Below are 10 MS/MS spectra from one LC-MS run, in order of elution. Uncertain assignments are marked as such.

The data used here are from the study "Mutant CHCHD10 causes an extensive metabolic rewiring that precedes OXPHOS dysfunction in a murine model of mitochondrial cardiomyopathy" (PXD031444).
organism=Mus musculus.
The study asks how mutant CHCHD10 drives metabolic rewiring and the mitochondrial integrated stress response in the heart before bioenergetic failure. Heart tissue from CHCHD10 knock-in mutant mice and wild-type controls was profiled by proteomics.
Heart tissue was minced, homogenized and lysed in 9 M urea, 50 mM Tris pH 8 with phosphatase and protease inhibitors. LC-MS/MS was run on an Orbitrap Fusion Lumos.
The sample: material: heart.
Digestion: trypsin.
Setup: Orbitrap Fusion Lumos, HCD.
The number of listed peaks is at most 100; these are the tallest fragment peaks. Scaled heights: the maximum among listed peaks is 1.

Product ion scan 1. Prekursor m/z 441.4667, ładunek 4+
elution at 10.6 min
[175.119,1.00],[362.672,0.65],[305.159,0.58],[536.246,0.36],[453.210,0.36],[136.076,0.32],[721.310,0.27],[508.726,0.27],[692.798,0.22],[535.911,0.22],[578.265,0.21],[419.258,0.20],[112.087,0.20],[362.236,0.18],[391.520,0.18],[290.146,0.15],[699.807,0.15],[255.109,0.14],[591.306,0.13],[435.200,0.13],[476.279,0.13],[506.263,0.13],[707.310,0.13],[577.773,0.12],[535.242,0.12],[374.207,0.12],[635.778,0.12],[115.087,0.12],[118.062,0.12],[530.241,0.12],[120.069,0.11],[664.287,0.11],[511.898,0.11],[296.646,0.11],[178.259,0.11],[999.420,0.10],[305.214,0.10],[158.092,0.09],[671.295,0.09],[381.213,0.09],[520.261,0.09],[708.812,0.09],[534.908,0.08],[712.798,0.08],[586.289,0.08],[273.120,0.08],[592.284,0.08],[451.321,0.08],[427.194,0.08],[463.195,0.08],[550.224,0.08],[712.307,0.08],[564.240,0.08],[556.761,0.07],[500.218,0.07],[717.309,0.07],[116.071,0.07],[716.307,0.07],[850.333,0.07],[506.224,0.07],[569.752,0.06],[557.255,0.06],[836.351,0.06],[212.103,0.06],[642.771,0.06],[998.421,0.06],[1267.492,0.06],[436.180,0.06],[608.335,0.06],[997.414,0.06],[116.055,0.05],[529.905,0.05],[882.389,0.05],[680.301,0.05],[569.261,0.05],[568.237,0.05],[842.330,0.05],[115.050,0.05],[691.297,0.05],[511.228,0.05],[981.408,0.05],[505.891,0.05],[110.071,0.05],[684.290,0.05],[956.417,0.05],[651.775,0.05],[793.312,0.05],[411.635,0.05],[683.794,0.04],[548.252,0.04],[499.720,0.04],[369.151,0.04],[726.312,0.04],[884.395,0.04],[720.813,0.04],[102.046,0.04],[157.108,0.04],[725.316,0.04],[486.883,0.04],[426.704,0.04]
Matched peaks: 175.119 -> y1+; 290.146 -> y2+; 453.210 -> y3+; 305.159 -> y4++; 362.672 -> y5++; 427.194 -> y6++; 508.726 -> y7++; 391.520 -> y8+++; 362.236 -> b1+; 419.258 -> b2+; 476.279 -> b3+; 591.306 -> b4+; 374.207 -> b5++; 520.261 -> b7++; 577.773 -> b8++; 157.108 -> y1-H2O+; 158.092 -> y1-NH3+; 273.120 -> y2-NH3+; 435.200 -> y3-H2O+; 436.180 -> y3-NH3+; 592.284 -> y4-NH3+; 296.646 -> y4-NH3++; 707.310 -> y5-NH3+; 836.351 -> y6-NH3+; 999.420 -> y7-NH3+; 499.720 -> y7-H2O++; 500.218 -> y7-NH3++; 578.265 -> y8-NH3++; 635.778 -> y9-NH3++; 664.287 -> y10-NH3++; 692.798 -> y11-NH3++; 569.261 -> b8-NH3++; 115.050 -> internal GG; 550.224 -> internal DRYD; 564.240 -> internal DRYE; 112.087 -> Imm-R-NH3; 136.076 -> Imm-Y; 305.214 -> tag ion
Top candidate: [+304.2071]-GGGDRYEDRYDR (very strong)

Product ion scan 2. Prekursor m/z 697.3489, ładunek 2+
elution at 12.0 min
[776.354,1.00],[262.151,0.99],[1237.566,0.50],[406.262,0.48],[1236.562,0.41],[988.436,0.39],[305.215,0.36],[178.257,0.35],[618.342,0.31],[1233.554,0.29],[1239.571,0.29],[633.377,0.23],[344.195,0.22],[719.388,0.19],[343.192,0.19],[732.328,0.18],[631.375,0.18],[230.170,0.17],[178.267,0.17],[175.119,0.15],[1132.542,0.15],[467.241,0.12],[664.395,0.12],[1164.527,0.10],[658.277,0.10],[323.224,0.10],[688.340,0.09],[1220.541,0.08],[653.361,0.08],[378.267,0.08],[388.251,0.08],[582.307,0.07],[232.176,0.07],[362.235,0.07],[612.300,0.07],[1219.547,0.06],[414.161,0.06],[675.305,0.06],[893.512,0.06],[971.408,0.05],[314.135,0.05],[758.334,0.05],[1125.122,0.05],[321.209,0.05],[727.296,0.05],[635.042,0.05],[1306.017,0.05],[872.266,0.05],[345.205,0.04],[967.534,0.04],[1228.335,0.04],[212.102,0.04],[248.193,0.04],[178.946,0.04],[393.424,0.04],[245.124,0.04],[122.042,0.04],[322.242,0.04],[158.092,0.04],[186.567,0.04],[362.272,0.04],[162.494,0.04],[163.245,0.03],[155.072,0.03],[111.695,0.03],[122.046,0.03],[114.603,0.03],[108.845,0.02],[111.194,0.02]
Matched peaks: 175.119 -> y1+; 262.151 -> y2+; 675.305 -> y6+; 776.354 -> y7+; 988.436 -> y9+; 406.262 -> b1+; 618.342 -> b3+; 719.388 -> b4+; 1132.542 -> b8+; 158.092 -> y1-NH3+; 245.124 -> y2-NH3+; 658.277 -> y6-NH3+; 758.334 -> y7-H2O+; 971.408 -> y9-NH3+; 378.267 -> a1+; 688.340 -> p-H2O++; 212.102 -> internal PN; 314.135 -> internal PDT; 414.161 -> internal PNSD; 305.215 -> tag ion
Top candidate: [+304.2071]-TPDTPNSDSR (very strong)

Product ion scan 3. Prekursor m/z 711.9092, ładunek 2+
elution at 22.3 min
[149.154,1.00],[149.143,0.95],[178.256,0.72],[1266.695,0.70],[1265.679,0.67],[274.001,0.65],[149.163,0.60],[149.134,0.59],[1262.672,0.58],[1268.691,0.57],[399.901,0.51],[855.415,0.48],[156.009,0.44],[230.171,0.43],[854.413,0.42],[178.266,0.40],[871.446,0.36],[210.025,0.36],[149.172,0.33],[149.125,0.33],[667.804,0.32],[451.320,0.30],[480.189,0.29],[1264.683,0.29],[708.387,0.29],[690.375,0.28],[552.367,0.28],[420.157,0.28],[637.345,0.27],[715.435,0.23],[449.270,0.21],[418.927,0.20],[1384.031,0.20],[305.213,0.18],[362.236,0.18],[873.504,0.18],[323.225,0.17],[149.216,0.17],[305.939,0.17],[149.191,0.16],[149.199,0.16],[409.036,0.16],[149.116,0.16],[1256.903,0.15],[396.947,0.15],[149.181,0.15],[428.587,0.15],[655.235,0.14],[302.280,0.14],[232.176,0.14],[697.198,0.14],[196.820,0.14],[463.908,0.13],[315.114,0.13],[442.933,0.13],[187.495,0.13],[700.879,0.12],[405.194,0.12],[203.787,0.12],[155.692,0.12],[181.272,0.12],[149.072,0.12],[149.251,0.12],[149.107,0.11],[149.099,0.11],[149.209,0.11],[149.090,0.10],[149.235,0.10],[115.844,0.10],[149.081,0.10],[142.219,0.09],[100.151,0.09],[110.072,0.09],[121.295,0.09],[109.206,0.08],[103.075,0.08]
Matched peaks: 451.320 -> y1+; 552.367 -> y2+; 715.435 -> y3+; 873.504 -> y5+; 362.236 -> b1+; 449.270 -> b2+; 637.345 -> b4+; 708.387 -> b5+; 871.446 -> b6+; 690.375 -> b5-H2O+; 305.213 -> tag ion
Top candidate: [+304.2071]-GSTSAYTK[+304.2071] (strong)

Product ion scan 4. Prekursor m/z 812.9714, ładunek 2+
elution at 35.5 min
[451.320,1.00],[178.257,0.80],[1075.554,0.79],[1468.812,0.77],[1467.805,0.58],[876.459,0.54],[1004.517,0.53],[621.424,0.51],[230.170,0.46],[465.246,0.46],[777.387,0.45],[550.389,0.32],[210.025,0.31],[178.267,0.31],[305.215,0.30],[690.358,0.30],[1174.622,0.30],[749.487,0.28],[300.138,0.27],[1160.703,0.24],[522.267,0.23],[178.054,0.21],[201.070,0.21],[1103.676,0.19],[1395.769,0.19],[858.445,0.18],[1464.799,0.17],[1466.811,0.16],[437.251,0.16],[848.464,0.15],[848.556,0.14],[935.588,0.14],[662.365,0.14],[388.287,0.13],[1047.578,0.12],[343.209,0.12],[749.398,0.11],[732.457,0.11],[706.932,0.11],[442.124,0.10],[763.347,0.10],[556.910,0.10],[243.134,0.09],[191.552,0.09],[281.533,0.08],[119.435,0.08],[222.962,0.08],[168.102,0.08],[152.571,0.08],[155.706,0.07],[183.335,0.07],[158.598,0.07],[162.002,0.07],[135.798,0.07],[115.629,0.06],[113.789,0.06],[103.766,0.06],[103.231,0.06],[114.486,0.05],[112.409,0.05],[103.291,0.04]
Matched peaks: 451.320 -> y1+; 550.389 -> y2+; 621.424 -> y3+; 749.487 -> y4+; 848.556 -> y5+; 935.588 -> y6+; 1103.676 -> y8+; 1160.703 -> y9+; 465.246 -> b1+; 522.267 -> b2+; 690.358 -> b4+; 777.387 -> b5+; 876.459 -> b6+; 1004.517 -> b7+; 1075.554 -> b8+; 1174.622 -> b9+; 732.457 -> y4-NH3+; 858.445 -> b6-H2O+; 437.251 -> a1+; 662.365 -> a4+; 749.398 -> a5+; 848.464 -> a6+; 305.215 -> tag ion
Top candidate: [+304.2071]-C[+57.0215]GPASVQAVK[+304.2071] (very strong)

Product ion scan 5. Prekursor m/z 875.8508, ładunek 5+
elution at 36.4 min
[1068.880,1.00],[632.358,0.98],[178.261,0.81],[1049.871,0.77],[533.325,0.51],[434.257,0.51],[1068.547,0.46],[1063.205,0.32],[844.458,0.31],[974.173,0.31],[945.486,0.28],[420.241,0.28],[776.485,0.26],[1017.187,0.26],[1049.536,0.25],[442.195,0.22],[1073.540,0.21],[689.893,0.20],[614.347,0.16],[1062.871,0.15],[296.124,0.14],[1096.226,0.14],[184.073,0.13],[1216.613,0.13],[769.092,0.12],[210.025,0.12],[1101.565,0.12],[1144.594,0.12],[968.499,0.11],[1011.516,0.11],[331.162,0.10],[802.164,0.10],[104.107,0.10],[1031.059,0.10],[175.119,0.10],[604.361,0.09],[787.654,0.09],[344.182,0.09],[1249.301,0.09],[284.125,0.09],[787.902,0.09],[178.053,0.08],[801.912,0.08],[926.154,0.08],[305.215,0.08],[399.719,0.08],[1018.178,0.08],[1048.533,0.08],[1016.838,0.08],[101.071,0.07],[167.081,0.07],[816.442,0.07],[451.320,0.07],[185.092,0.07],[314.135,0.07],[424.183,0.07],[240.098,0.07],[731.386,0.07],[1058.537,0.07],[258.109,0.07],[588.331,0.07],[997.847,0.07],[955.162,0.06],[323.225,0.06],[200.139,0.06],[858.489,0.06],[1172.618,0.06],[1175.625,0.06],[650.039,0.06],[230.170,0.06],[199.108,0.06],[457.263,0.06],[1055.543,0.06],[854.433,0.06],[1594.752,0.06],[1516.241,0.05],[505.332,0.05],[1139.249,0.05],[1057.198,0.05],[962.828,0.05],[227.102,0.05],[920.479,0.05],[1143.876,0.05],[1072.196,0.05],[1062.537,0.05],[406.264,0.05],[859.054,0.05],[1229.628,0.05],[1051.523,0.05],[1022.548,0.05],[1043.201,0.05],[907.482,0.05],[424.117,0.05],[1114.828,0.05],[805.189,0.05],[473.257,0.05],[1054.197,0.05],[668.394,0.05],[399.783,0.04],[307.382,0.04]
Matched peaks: 175.119 -> y1+; 689.893 -> y8++; 1031.059 -> y14++; 926.154 -> y22+++; 955.162 -> y23+++; 974.173 -> y24+++; 1017.187 -> y25+++; 1049.536 -> y26+++; 1068.547 -> y27+++; 1101.565 -> y28+++; 434.257 -> b1+; 632.358 -> b3+; 816.442 -> b5+; 945.486 -> b6+; 1073.540 -> b7+; 1172.618 -> b8+; 1229.628 -> b9+; 1022.548 -> y14-NH3++; 614.347 -> b3-H2O+; 1055.543 -> b7-H2O+; 406.264 -> a1+; 604.361 -> a3+; 240.098 -> internal AGE-H2O; 258.109 -> internal AGE; 284.125 -> internal GPE; 296.124 -> internal PSE-H2O; 314.135 -> internal PSE; 344.182 -> internal LTE; 442.195 -> internal PSEQ; 457.263 -> internal ILTE; 101.071 -> Imm-Q; 305.215 -> tag ion; 1049.871 -> y26+++ iso1; 1068.880 -> y27+++ iso1
Top candidate: [+304.2071]-EPTPSEQVGPEGSGSAAGESRPILTEEERQEQTK[+304.2071]R (strong)

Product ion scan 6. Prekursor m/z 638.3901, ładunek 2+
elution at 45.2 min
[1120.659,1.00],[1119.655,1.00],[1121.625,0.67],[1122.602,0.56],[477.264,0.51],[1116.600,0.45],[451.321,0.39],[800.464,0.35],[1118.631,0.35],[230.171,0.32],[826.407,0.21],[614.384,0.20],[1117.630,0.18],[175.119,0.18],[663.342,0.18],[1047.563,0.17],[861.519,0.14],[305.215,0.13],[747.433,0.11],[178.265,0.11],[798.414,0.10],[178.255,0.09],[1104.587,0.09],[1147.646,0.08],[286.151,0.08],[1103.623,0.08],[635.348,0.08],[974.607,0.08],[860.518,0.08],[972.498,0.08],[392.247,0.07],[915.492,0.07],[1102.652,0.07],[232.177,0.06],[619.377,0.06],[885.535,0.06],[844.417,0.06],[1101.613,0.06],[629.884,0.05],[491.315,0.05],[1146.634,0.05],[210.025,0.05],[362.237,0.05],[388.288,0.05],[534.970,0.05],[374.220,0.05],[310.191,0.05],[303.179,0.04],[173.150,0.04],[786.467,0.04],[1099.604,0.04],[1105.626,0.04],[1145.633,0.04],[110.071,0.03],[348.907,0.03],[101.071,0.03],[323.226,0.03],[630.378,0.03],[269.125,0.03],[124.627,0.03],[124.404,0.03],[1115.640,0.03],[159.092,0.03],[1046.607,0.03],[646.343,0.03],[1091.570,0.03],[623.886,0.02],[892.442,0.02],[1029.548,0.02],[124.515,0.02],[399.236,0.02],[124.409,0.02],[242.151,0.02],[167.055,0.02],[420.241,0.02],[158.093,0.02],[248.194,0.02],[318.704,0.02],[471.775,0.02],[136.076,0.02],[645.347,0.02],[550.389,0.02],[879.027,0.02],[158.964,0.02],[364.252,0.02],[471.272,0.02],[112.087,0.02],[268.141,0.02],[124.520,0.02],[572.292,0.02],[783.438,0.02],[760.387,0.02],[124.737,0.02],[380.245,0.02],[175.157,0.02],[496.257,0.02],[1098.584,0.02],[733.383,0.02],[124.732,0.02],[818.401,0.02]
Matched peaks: 175.119 -> y1+; 303.179 -> y2+; 392.247 -> b1+; 491.315 -> b2+; 619.377 -> b3+; 747.433 -> b4+; 860.518 -> b5+; 158.093 -> y1-NH3+; 286.151 -> y2-NH3+; 399.236 -> y3-NH3+; 364.252 -> a1+; 101.071 -> Imm-Q; 112.087 -> Imm-R-NH3; 305.215 -> tag ion
Top candidate: [+304.2071]-SVQQLIQR (strong)

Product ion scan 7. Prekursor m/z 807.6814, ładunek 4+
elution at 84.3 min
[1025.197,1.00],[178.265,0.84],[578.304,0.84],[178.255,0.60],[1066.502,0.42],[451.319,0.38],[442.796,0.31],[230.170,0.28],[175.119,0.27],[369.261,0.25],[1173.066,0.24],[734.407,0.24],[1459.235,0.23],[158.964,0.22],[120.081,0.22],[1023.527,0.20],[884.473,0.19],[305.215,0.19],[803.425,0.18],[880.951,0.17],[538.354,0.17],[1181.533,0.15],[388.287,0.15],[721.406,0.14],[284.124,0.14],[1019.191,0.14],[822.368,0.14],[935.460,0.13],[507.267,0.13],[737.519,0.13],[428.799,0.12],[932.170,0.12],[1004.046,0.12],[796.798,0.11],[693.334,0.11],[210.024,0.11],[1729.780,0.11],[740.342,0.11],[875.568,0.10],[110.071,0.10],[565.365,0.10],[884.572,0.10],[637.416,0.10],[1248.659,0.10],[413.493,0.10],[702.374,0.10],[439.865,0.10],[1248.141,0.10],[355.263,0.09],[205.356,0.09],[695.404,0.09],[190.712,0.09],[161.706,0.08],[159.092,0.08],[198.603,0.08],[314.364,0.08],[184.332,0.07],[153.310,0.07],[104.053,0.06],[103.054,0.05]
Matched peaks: 175.119 -> y1+; 507.267 -> y4+; 578.304 -> y5+; 693.334 -> y6+; 822.368 -> y7+; 935.460 -> y8+; 1066.502 -> y9+; 1181.533 -> y10+; 880.951 -> y12++; 737.519 -> b1+; 369.261 -> b1++; 442.796 -> b2++; 734.407 -> b7++; 721.406 -> b10+++; 803.425 -> p-NH3++++; 695.404 -> internal DFK[+304.2071]; 104.053 -> Imm-M; 120.081 -> Imm-F; 305.215 -> tag ion
Top candidate: [+304.2071]-K[+304.2071]FPNQEDFK[+304.2071]DMIEDAGFQR (very strong)

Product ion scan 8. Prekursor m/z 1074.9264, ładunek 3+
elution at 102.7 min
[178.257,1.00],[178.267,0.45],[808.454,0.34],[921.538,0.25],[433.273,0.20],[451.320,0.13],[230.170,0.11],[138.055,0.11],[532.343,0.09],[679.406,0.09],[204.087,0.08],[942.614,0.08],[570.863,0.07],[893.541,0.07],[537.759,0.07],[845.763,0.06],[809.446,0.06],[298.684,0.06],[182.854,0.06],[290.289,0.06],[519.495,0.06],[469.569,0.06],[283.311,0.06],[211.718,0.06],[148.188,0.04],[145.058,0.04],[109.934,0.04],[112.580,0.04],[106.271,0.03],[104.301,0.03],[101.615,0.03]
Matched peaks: 451.320 -> y1+; 570.863 -> y4++; 433.273 -> b1+; 532.343 -> b2+; 679.406 -> b3+; 808.454 -> b4+; 921.538 -> b5+; 893.541 -> a5+
Top candidate: [+304.2071]-QVFEIPSGEGFLDMIDK[+304.2071]EQK[+304.2071] (strong)

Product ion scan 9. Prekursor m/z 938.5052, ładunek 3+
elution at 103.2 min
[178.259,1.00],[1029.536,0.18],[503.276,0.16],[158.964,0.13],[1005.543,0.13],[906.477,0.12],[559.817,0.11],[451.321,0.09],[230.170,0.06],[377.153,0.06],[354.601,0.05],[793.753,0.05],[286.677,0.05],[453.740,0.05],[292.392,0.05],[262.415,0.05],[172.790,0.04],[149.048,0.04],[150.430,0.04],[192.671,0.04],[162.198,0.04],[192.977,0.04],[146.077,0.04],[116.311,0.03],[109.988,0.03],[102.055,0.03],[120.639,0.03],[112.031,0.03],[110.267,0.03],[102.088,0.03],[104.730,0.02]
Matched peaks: 451.321 -> y1+; 1029.536 -> y6+; 906.477 -> b5+; 1005.543 -> b6+; 102.055 -> Imm-E
Top candidate: [+304.2071]-ITEEEVISGFYLVPAC[+57.0215]SYK[+304.2071] (weak)

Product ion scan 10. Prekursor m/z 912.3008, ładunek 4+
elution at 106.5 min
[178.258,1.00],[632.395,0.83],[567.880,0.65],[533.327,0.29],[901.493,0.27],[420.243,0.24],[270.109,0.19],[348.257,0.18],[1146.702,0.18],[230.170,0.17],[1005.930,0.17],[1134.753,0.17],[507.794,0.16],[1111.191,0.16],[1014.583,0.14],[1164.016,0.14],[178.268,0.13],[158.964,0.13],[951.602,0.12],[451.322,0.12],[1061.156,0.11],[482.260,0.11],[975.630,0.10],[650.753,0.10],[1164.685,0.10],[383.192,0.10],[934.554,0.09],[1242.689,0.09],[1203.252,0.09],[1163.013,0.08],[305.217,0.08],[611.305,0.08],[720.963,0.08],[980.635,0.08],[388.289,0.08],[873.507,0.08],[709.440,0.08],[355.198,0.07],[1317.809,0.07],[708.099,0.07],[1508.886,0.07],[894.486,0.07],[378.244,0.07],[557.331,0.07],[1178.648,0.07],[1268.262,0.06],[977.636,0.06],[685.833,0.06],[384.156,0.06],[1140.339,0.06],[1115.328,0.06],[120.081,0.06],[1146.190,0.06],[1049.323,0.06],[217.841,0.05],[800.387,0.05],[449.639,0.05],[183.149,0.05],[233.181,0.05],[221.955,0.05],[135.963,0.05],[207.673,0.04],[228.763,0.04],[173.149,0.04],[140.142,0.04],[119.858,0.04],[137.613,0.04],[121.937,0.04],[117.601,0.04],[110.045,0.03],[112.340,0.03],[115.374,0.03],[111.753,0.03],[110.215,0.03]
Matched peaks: 451.322 -> y1+; 1134.753 -> y7+; 567.880 -> y7++; 709.440 -> y10++; 1061.156 -> y14++; 1146.190 -> y16++; 420.243 -> b1+; 533.327 -> b2+; 632.395 -> b3+; 901.493 -> b6+; 1014.583 -> b7+; 1242.689 -> b9+; 873.507 -> a6+; 270.109 -> internal PGD; 383.192 -> internal PGDI; 482.260 -> internal PGDIV; 611.305 -> internal PGDIVE; 305.217 -> tag ion
Top candidate: [+304.2071]-DIVPGDIVEIAVGDK[+304.2071]VPADIRLTSIK[+304.2071] (strong)